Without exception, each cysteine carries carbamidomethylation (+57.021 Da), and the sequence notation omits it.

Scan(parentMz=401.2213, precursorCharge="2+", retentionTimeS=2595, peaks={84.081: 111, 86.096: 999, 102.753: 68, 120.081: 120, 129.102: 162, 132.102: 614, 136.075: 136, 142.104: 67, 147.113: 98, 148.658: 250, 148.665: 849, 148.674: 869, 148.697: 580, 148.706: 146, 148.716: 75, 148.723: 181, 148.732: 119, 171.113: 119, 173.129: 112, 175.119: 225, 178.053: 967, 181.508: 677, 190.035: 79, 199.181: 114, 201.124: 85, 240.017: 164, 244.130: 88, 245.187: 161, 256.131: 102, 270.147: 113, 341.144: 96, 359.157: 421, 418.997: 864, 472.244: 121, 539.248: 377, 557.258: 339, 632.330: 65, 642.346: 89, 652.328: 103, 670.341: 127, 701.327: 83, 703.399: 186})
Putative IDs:
1. KDDPTLL [95%]
Mods: none
Formula: C35H60N8O13
Error: +0.1 ppm
Bonds covered: 4 of 6
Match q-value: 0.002
Source protein: Protein-L-isoaspartate(D-aspartate) O-methyltransferase (PCMT1, P22061)
Position in protein: 125-131
Species: Homo sapiens
Measured neutral mass: 800.428 Da
Termini: one end was not made by the enzyme
Residues whose order the peaks leave open: K1-D2, P4-T5
Assigned peaks: 84.08: imm(K-NH3), 86.10: imm(L/I), 132.10: y1, 244.13: b2, 245.19: y2, 341.14: b3-H2O, 359.16: b3, 539.25: b5-H2O, 557.26: b5, 642.35: a6, 652.33: b6-H2O, 670.34: b6

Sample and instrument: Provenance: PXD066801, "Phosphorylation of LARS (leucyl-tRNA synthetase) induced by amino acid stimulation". The sample material stems from Homo sapiens. The sample: strain: HEK293T; material: cells; genotype: overexpression of FLAG-tagged LARS; extract: anti-FLAG affinity purification, in-gel digest of LARS band. Digest: trypsin. Spectra were acquired on Orbitrap Eclipse.